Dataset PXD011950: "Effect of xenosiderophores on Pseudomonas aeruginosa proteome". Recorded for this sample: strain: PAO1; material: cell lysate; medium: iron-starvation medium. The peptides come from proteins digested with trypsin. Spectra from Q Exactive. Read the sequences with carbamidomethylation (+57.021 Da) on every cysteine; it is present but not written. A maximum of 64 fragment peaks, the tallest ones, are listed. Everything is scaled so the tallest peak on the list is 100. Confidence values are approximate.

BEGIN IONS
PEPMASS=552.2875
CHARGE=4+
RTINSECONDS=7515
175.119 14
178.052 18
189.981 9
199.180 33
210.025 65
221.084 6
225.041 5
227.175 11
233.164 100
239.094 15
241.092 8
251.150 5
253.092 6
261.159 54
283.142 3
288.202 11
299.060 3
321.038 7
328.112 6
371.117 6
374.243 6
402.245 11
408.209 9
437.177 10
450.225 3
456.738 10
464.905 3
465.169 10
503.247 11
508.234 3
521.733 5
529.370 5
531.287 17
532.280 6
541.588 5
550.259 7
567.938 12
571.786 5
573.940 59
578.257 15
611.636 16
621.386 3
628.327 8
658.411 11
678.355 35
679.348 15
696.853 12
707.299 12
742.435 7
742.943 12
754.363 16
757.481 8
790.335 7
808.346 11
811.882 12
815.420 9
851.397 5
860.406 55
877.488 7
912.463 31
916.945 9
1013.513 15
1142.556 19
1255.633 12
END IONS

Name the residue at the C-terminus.
Arginine (R).

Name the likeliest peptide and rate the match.
IFILPDDHLETPHFEVQR (99%)

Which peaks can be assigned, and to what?
233.164,a2
573.940,y14^3+
860.406,y14^2+
261.159,b2
678.355,y5
199.180,int IL-CO
912.463,y7
1142.556,y9
531.287,y4
754.363,y12^2+
611.636,y15^3+
578.257,int PDDHL
1013.513,y8
175.119,y1
707.299,int PDDHLE
1255.633,y10
696.853,y11^2+
811.882,y13^2+
503.247,y12^3+
227.175,int IL
402.245,y3
465.169,int PDDH
456.738,y7^2+
815.420,y6
916.945,y15^2+
408.209,y6^2+
628.327,y10^2+
328.112,int PDD
374.243,b3
253.092,int DH
571.786,y9^2+
541.588,y13^3+
851.397,y14-H2O^2+
251.150,int HL
464.905,y11^3+

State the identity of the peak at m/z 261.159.
Ion: b2. m/z: 261.159. Corresponds to the first 2 residues (IF), charge 1+.